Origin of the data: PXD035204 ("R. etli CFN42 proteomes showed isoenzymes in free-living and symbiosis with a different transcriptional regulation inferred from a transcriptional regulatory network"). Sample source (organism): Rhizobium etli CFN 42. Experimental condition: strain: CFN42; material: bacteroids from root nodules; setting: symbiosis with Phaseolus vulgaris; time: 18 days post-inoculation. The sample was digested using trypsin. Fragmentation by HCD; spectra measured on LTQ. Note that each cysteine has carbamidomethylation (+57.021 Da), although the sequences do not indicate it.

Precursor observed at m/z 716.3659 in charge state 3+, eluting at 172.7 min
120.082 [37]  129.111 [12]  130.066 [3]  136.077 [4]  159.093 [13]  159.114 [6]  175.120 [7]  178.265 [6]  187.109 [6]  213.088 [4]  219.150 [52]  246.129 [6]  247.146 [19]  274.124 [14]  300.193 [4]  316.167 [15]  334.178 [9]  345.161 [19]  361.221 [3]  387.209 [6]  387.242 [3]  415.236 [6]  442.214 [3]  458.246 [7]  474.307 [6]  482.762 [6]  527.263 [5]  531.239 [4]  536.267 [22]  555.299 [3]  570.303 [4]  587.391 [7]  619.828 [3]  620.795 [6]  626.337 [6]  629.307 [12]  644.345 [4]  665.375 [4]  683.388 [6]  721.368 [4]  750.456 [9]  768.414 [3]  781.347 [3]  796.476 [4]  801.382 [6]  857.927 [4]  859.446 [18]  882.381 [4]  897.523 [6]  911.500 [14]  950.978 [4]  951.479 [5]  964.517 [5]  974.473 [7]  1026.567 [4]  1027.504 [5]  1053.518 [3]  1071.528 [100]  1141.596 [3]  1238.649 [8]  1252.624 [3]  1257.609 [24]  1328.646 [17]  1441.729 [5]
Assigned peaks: {"y(1) +R": 175.120, "y(7)": 859.446, "y(8) +D": 974.473, "y(9) +P": 1071.528, "y(9)^2+": 536.267, "y(10) +W": 1257.609, "y(10)^2+": 629.307, "y(11) +A": 1328.646, "y(12) +L": 1441.729, "y(12)^2+": 721.368, "y(13)^2+ +C": 801.382, "y(14)^2+ +L": 857.927, "y(16)^2+ +SV": 950.978, "b(2) +FV": 247.146, "b(3) +S": 334.178, "y(9)-H2O": 1053.518, "y(9)-H2O^2+": 527.263, "y(10)-NH3^2+": 620.795, "b(3)-H2O": 316.167, "b(4)-H2O": 415.236, "a(2)": 219.150, "internal VS-CO": 159.114, "internal VS": 187.109, "internal PD": 213.088, "internal LC-CO": 246.129, "internal LC": 274.124, "internal SVL": 300.193, "internal CLA": 345.161, "internal LCL": 387.209, "internal LCLA": 458.246, "internal CLAW": 531.239, "immonium F": 120.082, "immonium W": 159.093, "y(16)^2+ isotope": 951.479}
What it could be:
1) FVSVLCLAWPDGHTELFR	99%
Modifications: only the fixed ones; Molecular formula: C100H147N25O26S; Theoretical neutral mass: 2146.0670 Da; Precursor mass error: +4.1 ppm; Share of listed intensity explained: 75%; Bonds covered: 11 of 17; Species: Rhizobium etli; Observed mass: 2146.076 Da